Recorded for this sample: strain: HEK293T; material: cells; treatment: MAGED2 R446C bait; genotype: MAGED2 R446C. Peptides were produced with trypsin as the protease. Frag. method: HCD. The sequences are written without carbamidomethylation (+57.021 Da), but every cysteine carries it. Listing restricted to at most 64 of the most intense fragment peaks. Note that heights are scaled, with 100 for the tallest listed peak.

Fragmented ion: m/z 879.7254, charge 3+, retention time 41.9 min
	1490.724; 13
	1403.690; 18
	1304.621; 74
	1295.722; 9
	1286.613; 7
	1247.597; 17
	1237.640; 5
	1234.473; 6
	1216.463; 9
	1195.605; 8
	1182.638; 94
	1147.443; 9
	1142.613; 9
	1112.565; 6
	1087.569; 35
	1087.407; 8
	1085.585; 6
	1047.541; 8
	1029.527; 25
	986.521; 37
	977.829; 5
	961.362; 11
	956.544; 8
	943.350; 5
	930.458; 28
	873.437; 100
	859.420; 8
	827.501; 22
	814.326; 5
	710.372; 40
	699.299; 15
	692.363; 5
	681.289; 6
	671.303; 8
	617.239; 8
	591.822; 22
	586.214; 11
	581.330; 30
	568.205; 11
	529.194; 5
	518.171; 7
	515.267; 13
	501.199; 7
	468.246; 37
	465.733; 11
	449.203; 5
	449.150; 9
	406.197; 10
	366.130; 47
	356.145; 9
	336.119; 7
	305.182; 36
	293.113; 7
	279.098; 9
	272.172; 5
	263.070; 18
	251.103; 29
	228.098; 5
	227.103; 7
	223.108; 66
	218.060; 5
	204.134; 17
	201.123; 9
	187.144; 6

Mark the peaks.
- 873.437: y7
- 1304.621: y11
- 223.108: a2
- 366.130: b3
- 710.372: y6
- 986.521: y8
- 468.246: y4
- 305.182: y3
- 1087.569: y9
- 581.330: y5
- 251.103: b2
- 263.070: internal-DM[Oxidation]
- 1403.690: y12
- 204.134: y2
- 1247.597: y10
- 699.299: b6
- 1490.724: y13
- 586.214: b5
- 961.362: b8
- 568.205: b5-H2O
- 406.197: internal-LYE
- 1216.463: b10-H2O
- 1147.443: b9
- 449.150: internal-DM[Oxidation]W
- 279.098: internal-YD
- 671.303: a6
- 293.113: internal-YE
- 336.119: internal-DYG
- 501.199: a4
- 1286.613: y11-H2O
- 1234.473: b10
- 681.289: b6-H2O
- 529.194: b4
- 814.326: b7
- 692.363: y6-H2O
- 943.350: b8-H2O
- 449.203: internal-DYGI
- 218.060: internal-GC

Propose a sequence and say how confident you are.
SYDYGIDM[Oxidation]WSVGCTLYELYTGK
Confidence in the match: 99%
Other candidates: -

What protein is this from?
Serine/threonine-protein kinase PRP4 homolog (PRP4K, Q13523), residues 865 to 886.

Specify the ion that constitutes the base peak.
m/z 873.437, ion y7, the last 7 residues (YELYTGK), charge 1+.